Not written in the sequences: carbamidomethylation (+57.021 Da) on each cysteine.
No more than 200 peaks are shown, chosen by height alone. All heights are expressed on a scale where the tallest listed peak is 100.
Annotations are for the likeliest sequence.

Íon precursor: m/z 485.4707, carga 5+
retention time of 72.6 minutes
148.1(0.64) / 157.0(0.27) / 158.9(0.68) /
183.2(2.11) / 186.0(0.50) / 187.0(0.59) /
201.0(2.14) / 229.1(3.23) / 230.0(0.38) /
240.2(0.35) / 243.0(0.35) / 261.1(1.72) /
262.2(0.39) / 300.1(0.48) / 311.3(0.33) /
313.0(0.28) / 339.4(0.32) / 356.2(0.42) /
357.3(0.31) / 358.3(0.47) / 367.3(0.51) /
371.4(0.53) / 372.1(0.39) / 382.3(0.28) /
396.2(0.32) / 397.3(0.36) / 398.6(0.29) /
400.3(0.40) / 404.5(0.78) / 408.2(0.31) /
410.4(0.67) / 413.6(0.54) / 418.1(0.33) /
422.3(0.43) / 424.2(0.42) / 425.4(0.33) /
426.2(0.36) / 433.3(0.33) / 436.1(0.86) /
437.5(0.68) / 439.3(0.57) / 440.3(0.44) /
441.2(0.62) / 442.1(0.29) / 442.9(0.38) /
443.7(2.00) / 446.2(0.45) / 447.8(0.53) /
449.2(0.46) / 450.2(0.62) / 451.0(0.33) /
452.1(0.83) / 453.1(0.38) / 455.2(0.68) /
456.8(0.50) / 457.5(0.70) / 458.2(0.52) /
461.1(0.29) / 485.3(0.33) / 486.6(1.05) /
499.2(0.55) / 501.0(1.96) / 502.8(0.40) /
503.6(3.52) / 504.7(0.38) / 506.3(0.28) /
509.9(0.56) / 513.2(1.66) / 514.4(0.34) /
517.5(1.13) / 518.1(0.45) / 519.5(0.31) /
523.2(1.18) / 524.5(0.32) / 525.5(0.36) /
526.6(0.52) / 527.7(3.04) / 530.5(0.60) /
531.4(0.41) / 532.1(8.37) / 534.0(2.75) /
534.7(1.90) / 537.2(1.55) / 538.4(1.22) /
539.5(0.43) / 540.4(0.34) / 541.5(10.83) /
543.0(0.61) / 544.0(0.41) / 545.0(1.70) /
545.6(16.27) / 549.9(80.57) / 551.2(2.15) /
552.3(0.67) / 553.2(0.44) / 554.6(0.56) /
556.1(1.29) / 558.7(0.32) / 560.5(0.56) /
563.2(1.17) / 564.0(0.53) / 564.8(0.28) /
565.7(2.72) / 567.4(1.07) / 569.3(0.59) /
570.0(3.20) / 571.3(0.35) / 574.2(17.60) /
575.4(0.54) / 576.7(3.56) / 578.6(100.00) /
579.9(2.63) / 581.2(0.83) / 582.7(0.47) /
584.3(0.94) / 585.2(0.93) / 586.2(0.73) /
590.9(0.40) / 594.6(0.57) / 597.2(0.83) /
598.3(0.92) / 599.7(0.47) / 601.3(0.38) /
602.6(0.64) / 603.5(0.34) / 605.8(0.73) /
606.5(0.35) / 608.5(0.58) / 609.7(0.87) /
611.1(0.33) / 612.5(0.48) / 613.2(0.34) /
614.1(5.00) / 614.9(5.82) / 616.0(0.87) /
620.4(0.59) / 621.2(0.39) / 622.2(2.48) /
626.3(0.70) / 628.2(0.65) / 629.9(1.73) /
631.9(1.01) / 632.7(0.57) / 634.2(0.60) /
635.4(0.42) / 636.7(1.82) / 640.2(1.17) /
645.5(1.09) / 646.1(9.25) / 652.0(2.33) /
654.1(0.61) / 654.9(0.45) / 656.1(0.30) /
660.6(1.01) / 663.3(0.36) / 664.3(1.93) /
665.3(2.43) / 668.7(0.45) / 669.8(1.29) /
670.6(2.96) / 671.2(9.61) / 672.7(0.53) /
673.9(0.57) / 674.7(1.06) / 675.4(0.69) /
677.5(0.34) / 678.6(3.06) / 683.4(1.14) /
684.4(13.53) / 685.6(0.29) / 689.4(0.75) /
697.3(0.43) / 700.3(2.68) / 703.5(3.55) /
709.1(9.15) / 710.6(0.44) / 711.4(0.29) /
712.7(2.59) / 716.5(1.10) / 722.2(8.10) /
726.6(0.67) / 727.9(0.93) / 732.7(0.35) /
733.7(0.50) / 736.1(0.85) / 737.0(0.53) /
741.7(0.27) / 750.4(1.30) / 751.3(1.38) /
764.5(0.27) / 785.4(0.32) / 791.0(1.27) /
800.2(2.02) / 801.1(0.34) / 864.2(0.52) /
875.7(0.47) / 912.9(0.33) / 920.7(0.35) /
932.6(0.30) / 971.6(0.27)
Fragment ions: y11²⁺ at 614.9, y15²⁺ at 800.2, y19³⁺ at 671.2, y20³⁺ +N at 709.1, b2 +LD at 229.1, b21³⁺ at 722.2, a2 at 201.0, y18-H2O³⁺ or y18-NH3³⁺ at 646.1
Suggested sequence: LDANGILKVTAVEKTTGRSAHIE
Chance of being right: 99%
Modified residues: none | Formula: C104H179N31O35 | Theoretical neutral mass: 2422.3180 Da | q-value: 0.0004 | Taxon: Schizosaccharomyces pombe | Neutral mass: 2422.317 Da | Order not shown by the fragments: L1-D2, G5-K8, V9-V12, E13-H21, I22-E23

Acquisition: The sample analysed here came from Schizosaccharomyces pombe OY26. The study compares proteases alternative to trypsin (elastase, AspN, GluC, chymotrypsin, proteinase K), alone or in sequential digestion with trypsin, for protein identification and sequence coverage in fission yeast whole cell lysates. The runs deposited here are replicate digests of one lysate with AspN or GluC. The sample: strain: oy26; material: whole cell lysate; extract: in-gel digest with GluC. Cleavage enzyme: Glu-C. Tandem mass spectra were obtained on LTQ Orbitrap Elite by means of CID fragmentation. Expect fragment mass errors of up to 0.5 m/z.